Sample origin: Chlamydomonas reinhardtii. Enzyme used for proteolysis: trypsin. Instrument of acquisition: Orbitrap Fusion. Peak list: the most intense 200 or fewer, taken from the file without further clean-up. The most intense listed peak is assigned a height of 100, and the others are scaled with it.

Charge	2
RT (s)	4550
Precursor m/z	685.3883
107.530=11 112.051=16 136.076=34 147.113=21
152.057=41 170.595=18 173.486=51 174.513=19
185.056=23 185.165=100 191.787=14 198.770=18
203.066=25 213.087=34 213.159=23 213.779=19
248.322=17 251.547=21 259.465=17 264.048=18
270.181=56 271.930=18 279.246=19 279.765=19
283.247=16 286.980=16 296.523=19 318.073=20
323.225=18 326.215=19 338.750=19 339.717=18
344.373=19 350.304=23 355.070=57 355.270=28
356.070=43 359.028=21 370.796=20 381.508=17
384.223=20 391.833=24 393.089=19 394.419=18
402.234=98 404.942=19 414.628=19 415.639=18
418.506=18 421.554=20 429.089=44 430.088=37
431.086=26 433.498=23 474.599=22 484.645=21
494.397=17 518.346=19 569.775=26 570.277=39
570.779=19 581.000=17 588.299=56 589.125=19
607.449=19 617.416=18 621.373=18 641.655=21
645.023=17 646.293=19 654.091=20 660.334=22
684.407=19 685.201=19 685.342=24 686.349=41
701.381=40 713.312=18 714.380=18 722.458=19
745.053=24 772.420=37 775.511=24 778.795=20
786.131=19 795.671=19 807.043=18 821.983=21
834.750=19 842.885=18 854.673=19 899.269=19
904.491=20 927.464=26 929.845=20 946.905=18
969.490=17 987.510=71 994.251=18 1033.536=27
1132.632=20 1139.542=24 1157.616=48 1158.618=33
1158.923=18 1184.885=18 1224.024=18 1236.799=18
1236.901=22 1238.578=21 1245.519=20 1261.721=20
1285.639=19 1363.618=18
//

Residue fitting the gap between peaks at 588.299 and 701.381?
It works out to 113.082, which fits leucine or isoleucine (L/I) (residue mass 113.084).

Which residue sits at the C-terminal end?
Lysine (K)

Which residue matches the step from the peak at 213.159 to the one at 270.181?
Between the peaks lies a gap of 57.022, matching glycine (G), for which the residue mass is 57.021.

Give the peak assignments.
147.113 y1, 402.234 y4, 588.299 y6, 701.381 y7, 772.420 y8, 987.510 y10, 1157.616 y12, 213.159 b2, 270.181 b3, 384.223 y4-H2O, 969.490 y10-H2O, 185.165 a2, 1158.618 y12 13C

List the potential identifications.
VIGINTAIADPTGK
Est. probability: 0.99